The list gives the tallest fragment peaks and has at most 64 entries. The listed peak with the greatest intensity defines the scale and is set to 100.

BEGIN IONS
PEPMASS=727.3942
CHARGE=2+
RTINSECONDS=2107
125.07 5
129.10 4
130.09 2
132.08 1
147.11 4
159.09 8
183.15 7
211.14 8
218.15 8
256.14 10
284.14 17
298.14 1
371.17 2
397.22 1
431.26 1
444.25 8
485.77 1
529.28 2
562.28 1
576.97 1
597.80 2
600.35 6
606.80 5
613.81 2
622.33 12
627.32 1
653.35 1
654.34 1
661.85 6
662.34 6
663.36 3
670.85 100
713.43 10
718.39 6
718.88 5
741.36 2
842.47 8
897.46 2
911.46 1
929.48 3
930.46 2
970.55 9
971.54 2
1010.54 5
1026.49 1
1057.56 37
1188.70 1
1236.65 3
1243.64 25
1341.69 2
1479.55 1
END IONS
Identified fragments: y1 (147.11); y2 (218.15); y4 (444.25); y5 (600.35); y6 (713.43); y7 (842.47); y8++ (485.77); y9 (1057.56); y9++ (529.28); y10 (1243.64); y10++ (622.33); y11++ (670.85); b2 (211.14); b3 (397.22); b6 (741.36); b8 (1010.54); b11++ (654.34); y1-H2O (129.10); y1-NH3 (130.09); y10-NH3++ (613.81); y11-H2O++ (661.85); y11-NH3++ (662.34); a2 (183.15); precursor-H2O++ (718.39); precursor-NH3++ (718.88); int PW-CO (256.14); int PW (284.14); int PEA (298.14); int PWS (371.17); immonium W (159.09)
Putative peptide: IPWSQELRPEAK
How sure: 99%
Calculated mass: 1452.7725 Da | Cleavages seen: 10 of 11 | Organism: Homo sapiens | Order not fixed by the main ion series: P9-E10

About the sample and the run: The sample derives from Homo sapiens. The method of fragmentation was HCD.